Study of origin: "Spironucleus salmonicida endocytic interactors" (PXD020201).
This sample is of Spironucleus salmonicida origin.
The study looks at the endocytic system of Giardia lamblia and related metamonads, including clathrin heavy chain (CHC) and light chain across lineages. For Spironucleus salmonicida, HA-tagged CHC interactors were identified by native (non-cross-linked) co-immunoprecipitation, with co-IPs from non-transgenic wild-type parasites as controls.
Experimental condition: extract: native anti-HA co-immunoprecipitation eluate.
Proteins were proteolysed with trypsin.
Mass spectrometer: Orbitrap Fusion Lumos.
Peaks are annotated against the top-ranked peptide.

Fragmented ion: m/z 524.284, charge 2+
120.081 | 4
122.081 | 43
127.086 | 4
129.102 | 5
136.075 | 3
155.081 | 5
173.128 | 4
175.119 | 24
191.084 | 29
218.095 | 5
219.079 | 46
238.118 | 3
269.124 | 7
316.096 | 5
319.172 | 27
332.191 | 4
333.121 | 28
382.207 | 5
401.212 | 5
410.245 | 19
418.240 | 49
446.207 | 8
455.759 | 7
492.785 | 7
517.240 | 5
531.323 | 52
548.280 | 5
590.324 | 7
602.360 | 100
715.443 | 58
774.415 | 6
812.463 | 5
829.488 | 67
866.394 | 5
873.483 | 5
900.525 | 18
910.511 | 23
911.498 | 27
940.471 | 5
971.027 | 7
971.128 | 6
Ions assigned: 175.12 -> y1+; 319.17 -> y3+; 418.24 -> y4+; 531.32 -> y5+; 602.36 -> y6+; 715.44 -> y7+; 829.49 -> y8+; 900.53 -> y9+; 219.08 -> b2+; 333.12 -> b3+; 446.21 -> b4+; 517.24 -> b5+; 401.21 -> y4-NH3+; 812.46 -> y8-NH3+; 155.08 -> b2-CH4SO+; 269.12 -> b3-CH4SO+; 316.10 -> b3-NH3+; 382.21 -> b4-CH4SO+; 191.08 -> a2+
Proposed sequence: M[Oxidation]ANLAIVGSR
Posterior probability: 99%
Explained intensity: 73%; Bond coverage: 8 of 9; Protein's organism: Spironucleus salmonicida